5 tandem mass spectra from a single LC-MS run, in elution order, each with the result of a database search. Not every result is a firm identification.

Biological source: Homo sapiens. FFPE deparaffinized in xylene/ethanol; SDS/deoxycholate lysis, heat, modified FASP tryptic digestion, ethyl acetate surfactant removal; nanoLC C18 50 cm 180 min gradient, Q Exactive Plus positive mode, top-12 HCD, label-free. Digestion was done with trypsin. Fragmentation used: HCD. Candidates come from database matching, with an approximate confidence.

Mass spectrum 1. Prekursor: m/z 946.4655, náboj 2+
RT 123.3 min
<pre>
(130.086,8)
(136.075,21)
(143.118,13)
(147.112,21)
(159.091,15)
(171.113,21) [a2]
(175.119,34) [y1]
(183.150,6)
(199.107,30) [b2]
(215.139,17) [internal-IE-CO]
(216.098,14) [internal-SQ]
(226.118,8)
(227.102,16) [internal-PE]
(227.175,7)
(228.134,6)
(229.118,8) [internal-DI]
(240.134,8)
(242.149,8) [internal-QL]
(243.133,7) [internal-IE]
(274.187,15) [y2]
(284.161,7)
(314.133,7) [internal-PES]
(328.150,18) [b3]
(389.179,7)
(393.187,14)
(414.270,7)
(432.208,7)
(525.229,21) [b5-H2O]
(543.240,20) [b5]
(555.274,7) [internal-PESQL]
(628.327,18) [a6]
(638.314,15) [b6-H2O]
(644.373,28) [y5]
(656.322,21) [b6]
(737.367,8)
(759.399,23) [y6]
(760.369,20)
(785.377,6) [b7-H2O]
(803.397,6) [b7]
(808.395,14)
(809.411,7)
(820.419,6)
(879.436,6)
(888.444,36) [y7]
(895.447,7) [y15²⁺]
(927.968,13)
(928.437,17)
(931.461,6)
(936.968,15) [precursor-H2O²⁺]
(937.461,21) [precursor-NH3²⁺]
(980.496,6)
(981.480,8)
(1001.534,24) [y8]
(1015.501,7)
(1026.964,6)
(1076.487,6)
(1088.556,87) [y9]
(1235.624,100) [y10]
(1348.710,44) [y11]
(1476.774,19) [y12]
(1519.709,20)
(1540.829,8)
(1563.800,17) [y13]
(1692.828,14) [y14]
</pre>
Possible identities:
#1 TPESQLFSIEDIQEVR at M+1: 90%
Molecular formula: C82H131N21O30
Calculated mass: 1889.9371 Da
Matched intensity: 70%
Cleavages seen: 13 of 15
Species: Homo sapiens
Observed mass: 1890.916 Da (M+1 peak)

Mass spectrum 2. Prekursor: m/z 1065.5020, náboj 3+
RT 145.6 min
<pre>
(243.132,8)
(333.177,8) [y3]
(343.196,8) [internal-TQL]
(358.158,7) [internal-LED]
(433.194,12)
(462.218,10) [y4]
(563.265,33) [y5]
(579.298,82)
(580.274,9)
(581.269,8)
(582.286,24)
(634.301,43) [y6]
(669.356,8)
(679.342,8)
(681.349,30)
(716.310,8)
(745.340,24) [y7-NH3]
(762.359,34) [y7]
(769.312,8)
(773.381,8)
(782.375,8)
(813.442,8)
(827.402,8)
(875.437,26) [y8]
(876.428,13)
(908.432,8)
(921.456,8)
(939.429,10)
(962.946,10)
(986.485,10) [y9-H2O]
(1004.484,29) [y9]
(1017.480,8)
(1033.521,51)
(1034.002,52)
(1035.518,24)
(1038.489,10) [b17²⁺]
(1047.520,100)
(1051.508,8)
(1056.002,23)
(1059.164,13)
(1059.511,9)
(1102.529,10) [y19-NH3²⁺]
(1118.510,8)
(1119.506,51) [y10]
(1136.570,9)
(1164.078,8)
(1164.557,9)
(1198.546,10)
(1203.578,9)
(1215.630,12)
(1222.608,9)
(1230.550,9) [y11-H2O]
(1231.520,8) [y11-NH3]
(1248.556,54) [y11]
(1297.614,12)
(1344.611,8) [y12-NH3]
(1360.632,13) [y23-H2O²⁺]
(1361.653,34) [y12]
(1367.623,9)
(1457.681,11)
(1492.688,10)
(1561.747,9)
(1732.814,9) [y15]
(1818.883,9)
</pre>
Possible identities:
#1 (+42.01)-ALETQMEEMKTQLEELEDELQATEDAK: 90%
Molecular formula: C132H216N32O55S2
Calculated mass: 3193.4530 Da
Matched intensity: 38%
Cleavages seen: 11 of 26
Species: Homo sapiens
Observed mass: 3193.484 Da

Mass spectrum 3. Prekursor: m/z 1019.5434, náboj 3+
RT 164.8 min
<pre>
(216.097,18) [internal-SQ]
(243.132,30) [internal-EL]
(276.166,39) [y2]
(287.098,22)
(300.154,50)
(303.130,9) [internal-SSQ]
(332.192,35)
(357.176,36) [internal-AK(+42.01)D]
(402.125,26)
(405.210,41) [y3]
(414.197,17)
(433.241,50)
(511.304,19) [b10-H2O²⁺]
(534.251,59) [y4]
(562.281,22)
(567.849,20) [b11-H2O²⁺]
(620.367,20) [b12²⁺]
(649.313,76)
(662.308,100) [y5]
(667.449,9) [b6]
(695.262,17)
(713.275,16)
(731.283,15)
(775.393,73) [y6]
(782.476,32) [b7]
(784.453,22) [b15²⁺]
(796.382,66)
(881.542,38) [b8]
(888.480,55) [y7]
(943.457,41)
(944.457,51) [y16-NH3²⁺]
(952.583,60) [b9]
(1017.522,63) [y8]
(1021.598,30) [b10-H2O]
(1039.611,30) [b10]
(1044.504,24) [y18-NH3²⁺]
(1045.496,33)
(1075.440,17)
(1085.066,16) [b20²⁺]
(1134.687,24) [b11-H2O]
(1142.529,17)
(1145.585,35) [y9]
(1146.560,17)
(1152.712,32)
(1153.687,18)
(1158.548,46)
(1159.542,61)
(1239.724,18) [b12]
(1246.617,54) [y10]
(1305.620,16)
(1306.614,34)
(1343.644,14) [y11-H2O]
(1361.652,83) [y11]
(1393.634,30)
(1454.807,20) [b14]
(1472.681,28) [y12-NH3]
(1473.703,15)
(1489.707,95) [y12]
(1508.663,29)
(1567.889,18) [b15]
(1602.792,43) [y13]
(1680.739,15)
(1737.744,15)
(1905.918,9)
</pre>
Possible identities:
#1 AIKLAK(+42.01)DVASLSSQLQDTQELLQEETR: 50%
#2 (+42.01)-AIKLAKDVASLSSQLQDTQELLQEETR: 40%
#3 AIK(+42.01)LAKDVASLSSQLQDTQELLQEETR: 10%
Too few site-determining ions to place the modification firmly.
Species: Homo sapiens
Observed mass: 3055.608 Da

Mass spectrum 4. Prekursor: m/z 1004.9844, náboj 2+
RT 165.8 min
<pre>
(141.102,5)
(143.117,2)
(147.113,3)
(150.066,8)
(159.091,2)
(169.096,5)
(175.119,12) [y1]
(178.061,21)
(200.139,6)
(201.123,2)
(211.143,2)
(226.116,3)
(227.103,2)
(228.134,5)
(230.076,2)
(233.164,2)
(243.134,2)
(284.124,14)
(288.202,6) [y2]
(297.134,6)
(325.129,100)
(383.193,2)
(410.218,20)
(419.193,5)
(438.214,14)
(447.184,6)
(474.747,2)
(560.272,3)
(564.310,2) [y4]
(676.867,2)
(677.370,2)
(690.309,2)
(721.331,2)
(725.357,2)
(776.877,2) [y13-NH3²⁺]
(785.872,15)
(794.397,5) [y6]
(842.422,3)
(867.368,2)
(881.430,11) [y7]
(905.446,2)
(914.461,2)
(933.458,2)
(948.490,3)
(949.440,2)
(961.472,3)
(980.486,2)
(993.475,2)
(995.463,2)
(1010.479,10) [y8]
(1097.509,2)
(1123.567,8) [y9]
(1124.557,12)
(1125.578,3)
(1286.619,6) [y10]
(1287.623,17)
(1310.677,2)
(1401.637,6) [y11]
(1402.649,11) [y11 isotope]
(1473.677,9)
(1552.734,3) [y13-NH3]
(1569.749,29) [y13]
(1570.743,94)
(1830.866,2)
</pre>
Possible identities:
#1 (+42.01)-HFIPADYLESTEEFIR: 99%
Molecular formula: C93H133N21O29
Calculated mass: 2007.9578 Da
Matched intensity: 20%
Cleavages seen: 10 of 15
Species: Homo sapiens
Observed mass: 2007.954 Da

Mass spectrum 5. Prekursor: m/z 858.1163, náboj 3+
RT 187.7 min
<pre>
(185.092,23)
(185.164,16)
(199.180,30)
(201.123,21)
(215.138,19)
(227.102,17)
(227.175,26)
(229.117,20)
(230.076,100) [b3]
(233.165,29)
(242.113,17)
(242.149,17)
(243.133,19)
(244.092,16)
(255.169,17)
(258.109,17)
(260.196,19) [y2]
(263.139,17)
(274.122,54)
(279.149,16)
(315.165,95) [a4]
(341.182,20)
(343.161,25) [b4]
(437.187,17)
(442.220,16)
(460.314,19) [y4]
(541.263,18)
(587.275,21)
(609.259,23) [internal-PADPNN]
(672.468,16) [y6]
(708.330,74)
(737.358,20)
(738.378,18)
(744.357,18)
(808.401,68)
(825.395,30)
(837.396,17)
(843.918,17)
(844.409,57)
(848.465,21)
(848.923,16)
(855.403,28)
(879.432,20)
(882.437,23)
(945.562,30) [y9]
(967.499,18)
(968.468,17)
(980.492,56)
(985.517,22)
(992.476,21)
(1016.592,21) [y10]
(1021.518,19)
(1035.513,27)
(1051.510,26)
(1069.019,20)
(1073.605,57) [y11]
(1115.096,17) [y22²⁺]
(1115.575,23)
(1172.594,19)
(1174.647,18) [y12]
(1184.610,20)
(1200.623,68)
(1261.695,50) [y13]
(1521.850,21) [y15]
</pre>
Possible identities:
#1 DGGIPADPNNVFLSTGASDAIVTVLK at M+1: 85%
Molecular formula: C113H183N29O39
Calculated mass: 2570.3228 Da
Matched intensity: 29%
Cleavages seen: 11 of 25
Species: Homo sapiens
Observed mass: 2571.327 Da (M+1 peak)